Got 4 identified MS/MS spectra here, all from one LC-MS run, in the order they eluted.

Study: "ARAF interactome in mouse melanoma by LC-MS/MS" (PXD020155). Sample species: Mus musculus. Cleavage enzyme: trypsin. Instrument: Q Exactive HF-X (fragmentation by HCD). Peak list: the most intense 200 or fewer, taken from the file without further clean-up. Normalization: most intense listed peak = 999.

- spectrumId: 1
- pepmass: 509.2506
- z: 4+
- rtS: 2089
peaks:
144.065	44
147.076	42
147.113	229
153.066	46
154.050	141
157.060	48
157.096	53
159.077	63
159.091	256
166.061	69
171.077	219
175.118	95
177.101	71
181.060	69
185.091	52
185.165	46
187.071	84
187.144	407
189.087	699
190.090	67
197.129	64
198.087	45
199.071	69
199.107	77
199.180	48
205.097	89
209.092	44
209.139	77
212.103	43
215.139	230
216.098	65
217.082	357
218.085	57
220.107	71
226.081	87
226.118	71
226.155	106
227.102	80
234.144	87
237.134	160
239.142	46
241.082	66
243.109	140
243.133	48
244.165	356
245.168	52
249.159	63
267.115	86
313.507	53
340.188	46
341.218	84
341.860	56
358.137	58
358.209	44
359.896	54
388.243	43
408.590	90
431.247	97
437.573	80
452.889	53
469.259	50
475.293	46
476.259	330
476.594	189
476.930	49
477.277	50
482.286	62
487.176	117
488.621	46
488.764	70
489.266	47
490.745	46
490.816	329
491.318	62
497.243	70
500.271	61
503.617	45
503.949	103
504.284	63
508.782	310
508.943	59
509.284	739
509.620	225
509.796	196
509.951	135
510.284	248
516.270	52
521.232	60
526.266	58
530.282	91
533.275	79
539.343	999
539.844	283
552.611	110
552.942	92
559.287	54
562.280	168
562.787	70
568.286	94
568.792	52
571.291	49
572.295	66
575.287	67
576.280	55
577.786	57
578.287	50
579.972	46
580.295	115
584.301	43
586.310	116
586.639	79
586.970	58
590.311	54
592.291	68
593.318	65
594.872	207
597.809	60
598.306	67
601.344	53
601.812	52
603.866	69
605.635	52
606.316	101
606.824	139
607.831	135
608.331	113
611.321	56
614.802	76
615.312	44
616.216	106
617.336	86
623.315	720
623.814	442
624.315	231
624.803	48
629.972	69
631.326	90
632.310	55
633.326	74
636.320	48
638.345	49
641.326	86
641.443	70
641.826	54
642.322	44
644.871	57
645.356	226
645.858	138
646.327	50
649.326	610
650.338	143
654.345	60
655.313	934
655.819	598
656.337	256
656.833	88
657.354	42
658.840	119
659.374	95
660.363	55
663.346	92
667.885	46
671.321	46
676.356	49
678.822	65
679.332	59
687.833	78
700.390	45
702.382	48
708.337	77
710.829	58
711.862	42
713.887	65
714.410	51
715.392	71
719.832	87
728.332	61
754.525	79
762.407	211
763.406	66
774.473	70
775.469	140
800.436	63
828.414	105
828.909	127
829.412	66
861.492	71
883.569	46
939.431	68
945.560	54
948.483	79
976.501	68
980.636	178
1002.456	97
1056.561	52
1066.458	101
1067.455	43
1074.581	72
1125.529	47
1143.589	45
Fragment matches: y1 +K 147.113, y2 +S 234.144, y4 +RS 477.277, y4(2+) 239.142, y6 +GD 649.326, y7 +I 762.407, y8 +W 948.483, y10(2+) +PN 580.295, y14(2+) 828.414, y14(3+) 552.611, b2 +FG 205.097, y10-H2O(2+) 571.291, a2 177.101, immonium W 159.091, y14(3+) isotope 552.942, y7 isotope 763.406, y14(2+) isotope 828.909, y14(2+) 2nd isotope 829.412
Sequence: FGSSPQRDPNWIGDRSSK
Probability: 90%
Close rivals: none found
Mods: none
Monoisotopic mass: 2032.9715 Da
Error: +0.9 ppm
Intensity explained: 11%
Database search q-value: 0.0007
Taxon: Mus musculus
Likely also present: NQDEESQEPPELLKRPK/4 at m/z 510.01, with b2 243.109, y2 244.165, b3 358.137, b4 487.176, b5 616.216, y5 641.443, y6 754.525, y7 883.569

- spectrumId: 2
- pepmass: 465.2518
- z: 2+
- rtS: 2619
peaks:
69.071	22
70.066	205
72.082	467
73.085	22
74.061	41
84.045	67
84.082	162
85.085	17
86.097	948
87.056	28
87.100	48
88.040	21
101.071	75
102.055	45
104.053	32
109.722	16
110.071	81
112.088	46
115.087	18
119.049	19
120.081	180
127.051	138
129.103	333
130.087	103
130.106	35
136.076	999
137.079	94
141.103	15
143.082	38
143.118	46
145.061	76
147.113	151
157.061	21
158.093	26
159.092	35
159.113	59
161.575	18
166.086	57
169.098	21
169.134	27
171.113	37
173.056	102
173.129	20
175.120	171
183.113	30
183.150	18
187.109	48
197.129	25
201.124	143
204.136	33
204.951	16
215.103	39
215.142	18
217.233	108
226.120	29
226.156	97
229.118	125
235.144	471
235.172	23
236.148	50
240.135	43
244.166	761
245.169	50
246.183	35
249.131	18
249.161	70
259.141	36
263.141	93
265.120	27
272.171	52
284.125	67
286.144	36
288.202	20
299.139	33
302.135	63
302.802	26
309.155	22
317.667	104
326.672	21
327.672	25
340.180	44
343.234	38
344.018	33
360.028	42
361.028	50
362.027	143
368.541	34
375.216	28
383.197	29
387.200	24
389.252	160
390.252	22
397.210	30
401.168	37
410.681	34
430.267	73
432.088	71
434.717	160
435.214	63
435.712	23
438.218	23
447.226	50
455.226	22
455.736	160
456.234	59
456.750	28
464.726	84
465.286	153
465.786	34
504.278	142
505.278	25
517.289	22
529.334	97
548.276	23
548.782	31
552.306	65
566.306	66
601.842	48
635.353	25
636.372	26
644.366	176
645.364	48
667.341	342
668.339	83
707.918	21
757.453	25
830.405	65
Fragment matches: y1 +K 147.113, y2 +P 244.166, y3 +V 343.234, y4 +S 430.267, y5 +V 529.334, y6 +D 644.366, y7 +I 757.453, b2 +GD 173.056, b3 +I 286.144, b4 +D 401.168, y1-H2O 129.103, y1-NH3 130.087, y2-H2O 226.156, a2 145.061, int(DVS-H2O) 284.125, int(DVS) 302.135, immonium P 70.066, immonium V 72.082, immonium K-NH3 84.082, immonium L/I 86.097, immonium D 88.040, immonium V isotope 73.085, immonium K-NH3 isotope 85.085, immonium L/I isotope 87.100, y1-H2O isotope 130.106, y2 isotope 245.169, y6 isotope 645.364
Sequence: GDIDVSVPK
Probability: 99%
Close rivals: none found
Mods: none
Monoisotopic mass: 928.4866 Da
Error: +2.7 ppm
Intensity explained: 38%
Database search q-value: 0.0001
Taxon: Mus musculus

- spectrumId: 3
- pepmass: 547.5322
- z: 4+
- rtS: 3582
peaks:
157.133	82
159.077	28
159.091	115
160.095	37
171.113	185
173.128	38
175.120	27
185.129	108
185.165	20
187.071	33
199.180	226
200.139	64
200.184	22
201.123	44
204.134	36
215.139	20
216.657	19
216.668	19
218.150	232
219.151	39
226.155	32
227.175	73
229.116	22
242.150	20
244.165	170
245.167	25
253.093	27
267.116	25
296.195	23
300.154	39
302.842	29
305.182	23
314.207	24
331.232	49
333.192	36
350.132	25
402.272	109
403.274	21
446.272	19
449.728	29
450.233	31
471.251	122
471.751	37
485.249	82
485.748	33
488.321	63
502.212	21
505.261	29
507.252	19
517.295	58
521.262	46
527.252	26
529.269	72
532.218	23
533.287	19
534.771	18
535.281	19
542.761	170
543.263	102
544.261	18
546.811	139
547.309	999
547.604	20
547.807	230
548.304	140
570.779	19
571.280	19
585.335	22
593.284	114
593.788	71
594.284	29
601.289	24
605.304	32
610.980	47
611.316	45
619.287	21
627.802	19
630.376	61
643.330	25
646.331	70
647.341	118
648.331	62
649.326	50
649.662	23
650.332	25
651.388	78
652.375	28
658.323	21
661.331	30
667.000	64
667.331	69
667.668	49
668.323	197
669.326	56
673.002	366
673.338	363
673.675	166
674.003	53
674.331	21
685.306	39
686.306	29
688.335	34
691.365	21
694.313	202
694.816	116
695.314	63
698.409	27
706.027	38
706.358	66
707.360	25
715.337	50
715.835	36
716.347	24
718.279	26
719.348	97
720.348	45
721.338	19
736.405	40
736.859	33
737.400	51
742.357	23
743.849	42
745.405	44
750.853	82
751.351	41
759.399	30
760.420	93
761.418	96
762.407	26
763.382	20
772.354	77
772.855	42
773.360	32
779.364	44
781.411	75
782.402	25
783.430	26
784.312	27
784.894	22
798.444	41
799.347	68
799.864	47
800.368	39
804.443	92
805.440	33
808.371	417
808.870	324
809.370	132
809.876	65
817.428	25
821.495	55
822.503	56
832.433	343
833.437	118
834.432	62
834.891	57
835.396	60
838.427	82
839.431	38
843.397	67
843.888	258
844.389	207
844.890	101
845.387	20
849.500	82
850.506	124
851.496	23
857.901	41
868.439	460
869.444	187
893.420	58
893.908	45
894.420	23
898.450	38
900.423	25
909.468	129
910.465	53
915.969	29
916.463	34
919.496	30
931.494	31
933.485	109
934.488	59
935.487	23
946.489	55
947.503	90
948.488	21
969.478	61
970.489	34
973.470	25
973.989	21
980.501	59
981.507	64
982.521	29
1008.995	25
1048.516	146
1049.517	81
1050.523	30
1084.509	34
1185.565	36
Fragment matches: y2 +AK 218.150, y3 +I 331.232, y4 +A 402.272, y5 +D 517.295, y6 +L 630.376, y7 +D 745.405, y8 +S 832.433, y9 +T 933.485, y10 +D 1048.516, y11 +H 1185.565, y11(2+) 593.284, y14(2+) +RNI 784.894, y16(2+) +YV 915.969, y16(3+) 610.980, y17(2+) +D 973.470, y17(3+) 649.326, y18(2+) +A 1008.995, y18(3+) 673.002, y19(3+) +V 706.027, b2 +AV 171.113, b3 +A 242.150, b14(2+) 779.364, b16(2+) +LD 893.420, y2-H2O 200.139, y2-NH3 201.123, y3-NH3 314.207, b6-H2O 601.289, int(LDA) 300.154, int(ADY) 350.132, y2 isotope 219.151, y4 isotope 403.274, y11(2+) isotope 593.788, y11(2+) 2nd isotope 594.284, y16(3+) isotope 611.316, y17(3+) isotope 649.662, y18(3+) isotope 673.338, y18(3+) 2nd isotope 673.675, y18(3+) 3rd isotope 674.003, y19(3+) isotope 706.358, y8 isotope 833.437, y8 2nd isotope 834.432, y16(2+) isotope 916.463, y9 isotope 934.488, y9 2nd isotope 935.487, y10 isotope 1049.517, y10 2nd isotope 1050.523
Sequence: AVADYVRNIHDTSDLDAIAK
Probability: 99%
Close rivals: none found
Mods: none
Monoisotopic mass: 2186.0968 Da
Error: +1.3 ppm
Intensity explained: 26%
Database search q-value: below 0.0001
Taxon: Mus musculus

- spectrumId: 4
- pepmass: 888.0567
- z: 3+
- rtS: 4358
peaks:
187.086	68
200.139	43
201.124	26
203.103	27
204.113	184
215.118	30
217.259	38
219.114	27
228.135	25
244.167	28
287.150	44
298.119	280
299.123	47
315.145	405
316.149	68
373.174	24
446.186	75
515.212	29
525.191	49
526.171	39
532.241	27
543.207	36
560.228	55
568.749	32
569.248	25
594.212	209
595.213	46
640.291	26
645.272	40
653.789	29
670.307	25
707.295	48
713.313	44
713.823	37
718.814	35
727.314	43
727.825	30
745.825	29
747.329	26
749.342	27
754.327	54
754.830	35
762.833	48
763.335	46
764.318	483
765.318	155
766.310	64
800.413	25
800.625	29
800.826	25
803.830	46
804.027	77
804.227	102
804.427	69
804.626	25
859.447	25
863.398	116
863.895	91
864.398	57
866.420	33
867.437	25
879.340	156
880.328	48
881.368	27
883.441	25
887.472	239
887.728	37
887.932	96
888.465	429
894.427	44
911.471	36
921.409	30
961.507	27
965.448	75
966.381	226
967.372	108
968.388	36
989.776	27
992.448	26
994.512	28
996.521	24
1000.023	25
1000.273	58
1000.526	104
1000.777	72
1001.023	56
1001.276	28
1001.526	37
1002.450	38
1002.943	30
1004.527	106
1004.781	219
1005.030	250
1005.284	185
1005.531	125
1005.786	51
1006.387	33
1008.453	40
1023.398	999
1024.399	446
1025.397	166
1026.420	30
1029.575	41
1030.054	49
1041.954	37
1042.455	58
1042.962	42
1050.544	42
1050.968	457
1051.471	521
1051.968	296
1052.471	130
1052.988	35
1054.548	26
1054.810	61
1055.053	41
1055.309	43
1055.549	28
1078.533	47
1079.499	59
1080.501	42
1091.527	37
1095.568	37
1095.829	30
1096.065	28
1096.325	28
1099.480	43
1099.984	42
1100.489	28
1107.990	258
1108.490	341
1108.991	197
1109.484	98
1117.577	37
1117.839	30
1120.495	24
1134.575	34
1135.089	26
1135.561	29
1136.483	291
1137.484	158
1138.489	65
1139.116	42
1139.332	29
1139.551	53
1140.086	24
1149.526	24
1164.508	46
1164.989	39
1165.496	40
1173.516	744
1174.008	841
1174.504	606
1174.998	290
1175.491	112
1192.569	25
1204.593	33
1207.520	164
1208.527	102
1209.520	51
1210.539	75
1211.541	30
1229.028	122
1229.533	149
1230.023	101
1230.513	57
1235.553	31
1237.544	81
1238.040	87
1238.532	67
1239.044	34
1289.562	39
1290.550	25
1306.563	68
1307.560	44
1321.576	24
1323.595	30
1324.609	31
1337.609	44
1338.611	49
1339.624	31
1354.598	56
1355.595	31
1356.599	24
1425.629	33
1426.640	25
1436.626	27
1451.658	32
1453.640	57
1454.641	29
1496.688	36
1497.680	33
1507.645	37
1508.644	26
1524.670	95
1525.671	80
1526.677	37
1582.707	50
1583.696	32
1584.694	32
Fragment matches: y8 881.368, y9 +S 968.388, b2 +WQ 315.145, b3 +M 446.186, b4 +N 560.228, b11 1306.563, b11(2+) 653.789, b12 +F 1453.640, b12(2+) 727.314, b13 +A 1524.670, b13(2+) 762.833, y11-H2O 1120.495, y13-H2O 1338.611, b2-NH3 298.119, b4-NH3 543.207, b11-NH3(2+) 645.272, b12-NH3 1436.626, b12-NH3(2+) 718.814, b13-NH3 1507.645, b13-NH3(2+) 754.327, a2 287.150, a12 1425.629, b2-NH3 isotope 299.123, b2 isotope 316.149, b13-NH3(2+) isotope 754.830, b13(2+) isotope 763.335, b11 isotope 1307.560, y13-H2O isotope 1339.624, a12 isotope 1426.640, b12 isotope 1454.641, b13-NH3 isotope 1508.644, b13 isotope 1525.671, b13 2nd isotope 1526.677
Sequence: WQMNPYDRGSAFAIGSDGLCCQSR
Probability: 90%
Close rivals: none found
Mods: none
Monoisotopic mass: 2661.1523 Da
Error: -1.5 ppm
Intensity explained: 11%
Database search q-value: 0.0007
Taxon: Mus musculus